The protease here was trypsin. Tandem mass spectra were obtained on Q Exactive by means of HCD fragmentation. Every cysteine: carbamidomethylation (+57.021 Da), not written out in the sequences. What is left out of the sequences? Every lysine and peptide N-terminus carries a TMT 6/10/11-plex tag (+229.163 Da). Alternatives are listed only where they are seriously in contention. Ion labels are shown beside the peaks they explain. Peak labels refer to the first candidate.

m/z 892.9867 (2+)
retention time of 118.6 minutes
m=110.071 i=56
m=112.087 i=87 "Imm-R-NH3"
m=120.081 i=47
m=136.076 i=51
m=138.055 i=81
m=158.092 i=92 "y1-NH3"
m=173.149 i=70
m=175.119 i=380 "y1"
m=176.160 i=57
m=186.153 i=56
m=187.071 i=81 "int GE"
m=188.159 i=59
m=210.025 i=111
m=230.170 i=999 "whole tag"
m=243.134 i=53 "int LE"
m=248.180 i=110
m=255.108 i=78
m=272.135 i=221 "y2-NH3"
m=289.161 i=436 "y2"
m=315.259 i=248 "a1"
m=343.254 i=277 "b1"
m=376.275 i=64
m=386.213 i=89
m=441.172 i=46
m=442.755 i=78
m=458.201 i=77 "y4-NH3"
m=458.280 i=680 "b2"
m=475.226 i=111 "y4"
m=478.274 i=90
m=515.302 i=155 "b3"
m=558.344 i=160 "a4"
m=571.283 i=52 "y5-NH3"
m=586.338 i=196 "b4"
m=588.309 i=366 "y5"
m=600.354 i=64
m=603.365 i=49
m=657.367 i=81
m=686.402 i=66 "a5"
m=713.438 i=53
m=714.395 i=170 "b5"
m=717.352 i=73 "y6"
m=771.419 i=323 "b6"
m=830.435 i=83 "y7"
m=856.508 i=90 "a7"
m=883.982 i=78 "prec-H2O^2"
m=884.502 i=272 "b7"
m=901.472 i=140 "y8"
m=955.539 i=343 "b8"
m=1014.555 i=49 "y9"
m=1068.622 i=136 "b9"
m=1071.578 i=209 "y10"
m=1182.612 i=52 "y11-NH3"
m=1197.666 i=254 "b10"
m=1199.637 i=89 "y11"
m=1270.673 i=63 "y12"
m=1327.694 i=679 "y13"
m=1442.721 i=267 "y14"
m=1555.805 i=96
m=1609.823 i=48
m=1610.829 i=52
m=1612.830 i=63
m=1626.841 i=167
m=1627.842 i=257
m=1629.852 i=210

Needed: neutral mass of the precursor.
Using (m/z − 1.00728) × 2, the mass is 1783.959 Da.

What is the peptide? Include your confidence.
1) LDGAQGLALEIGENR, probability 99%

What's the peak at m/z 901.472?
mz=901.472; ion=y8; description=the last 8 residues (ALEIGENR), charge 1+